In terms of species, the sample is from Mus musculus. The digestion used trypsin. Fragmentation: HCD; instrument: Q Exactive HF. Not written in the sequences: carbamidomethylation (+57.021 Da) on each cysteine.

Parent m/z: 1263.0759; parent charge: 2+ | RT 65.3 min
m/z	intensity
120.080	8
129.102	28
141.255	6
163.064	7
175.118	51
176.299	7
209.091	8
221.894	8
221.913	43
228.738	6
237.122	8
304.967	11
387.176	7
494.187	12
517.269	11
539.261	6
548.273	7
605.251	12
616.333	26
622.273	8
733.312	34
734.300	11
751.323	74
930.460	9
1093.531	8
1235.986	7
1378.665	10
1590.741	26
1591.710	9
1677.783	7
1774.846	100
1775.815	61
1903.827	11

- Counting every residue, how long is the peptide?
  Residue count: 21.

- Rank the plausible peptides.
  YTDNKEPSPDDGIYWQVNLDR - very strong

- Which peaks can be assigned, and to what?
  y1 175.118; a2 237.122; b4 494.187; y4 517.269; b5-17 605.251; y5 616.333; b5 622.273; b6-18 733.312; b6-17 734.300; b6 751.323; y7 930.460; y8 1093.531; y11 1378.665; y13 1590.741; y14 1677.783; y15 1774.846